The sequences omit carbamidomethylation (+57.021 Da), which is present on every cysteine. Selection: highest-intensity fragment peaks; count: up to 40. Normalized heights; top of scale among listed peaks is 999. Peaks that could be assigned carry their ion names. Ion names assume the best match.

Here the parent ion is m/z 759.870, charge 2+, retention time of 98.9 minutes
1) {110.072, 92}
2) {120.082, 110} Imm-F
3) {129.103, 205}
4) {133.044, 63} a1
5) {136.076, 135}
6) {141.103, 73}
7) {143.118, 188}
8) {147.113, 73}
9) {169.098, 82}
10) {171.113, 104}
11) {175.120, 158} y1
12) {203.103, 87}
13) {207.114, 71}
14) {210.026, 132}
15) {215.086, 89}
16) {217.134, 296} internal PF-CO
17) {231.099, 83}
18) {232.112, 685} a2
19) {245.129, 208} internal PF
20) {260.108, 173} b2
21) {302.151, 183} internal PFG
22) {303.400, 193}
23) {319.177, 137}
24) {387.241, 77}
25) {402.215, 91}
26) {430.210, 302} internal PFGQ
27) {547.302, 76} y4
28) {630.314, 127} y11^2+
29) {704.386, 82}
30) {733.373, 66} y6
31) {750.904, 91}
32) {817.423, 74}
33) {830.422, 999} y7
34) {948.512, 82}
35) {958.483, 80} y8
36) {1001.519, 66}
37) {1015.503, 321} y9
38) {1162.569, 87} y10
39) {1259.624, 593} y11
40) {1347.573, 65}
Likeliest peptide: CVPFGQPGELCVR (secure, 99%)
Share of listed intensity explained: 66%; Cleavages seen: 8 of 12; Species: Drosophila melanogaster

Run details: The sample analysed here came from Drosophila melanogaster. Enzyme: trypsin. The data were collected using HCD fragmentation.